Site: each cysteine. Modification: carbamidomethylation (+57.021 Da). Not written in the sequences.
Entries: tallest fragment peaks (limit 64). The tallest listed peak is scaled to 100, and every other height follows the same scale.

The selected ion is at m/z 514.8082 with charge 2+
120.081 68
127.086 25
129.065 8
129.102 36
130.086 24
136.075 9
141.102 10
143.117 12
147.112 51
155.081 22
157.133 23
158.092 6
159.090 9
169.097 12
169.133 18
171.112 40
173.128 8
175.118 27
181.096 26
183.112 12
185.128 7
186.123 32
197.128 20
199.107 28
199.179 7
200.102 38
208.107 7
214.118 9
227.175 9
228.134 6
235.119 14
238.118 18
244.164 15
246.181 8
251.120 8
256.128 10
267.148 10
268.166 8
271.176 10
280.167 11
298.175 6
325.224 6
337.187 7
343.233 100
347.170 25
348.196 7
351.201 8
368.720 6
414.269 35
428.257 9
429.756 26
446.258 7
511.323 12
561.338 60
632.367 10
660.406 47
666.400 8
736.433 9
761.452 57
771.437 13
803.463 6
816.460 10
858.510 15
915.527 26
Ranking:
1) LGPTVFAPVK (confidence 99%)
PTMs: none
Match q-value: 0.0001
Observed mass: 1027.602 Da
Matched peaks: y1 at 147.112 | y2 at 246.181 | y3 at 343.233 | y4 at 414.269 | y5 at 561.338 | y6 at 660.406 | y7 at 761.452 | y8 at 858.510 | y8^2 at 429.756 | y9 at 915.527 | b2 at 171.112 | b3 at 268.166 | y1-H2O at 129.102 | y1-NH3 at 130.086 | y3-H2O at 325.224 | b4-H2O at 351.201 | a2 at 143.117 | int. GP-CO at 127.086 | int. AP-CO at 141.102 | int. GP at 155.081 | int. AP at 169.097 | int. PV-CO at 169.133 | int. PT-H2O at 181.096 | int. PV at 197.128 | int. PT at 199.107 | int. GPT-H2O at 238.118 | int. GPT at 256.128 | int. PTV-H2O at 280.167 | int. PTV at 298.175 | imm(F) at 120.081

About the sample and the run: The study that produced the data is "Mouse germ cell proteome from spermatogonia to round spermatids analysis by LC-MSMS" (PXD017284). The specimen is from Mus musculus. Experimental condition: material: male germ cells; fraction: fraction 5. The proteins had been digested by trypsin. Peptides were fragmented with HCD and the spectra were recorded on Q Exactive HF.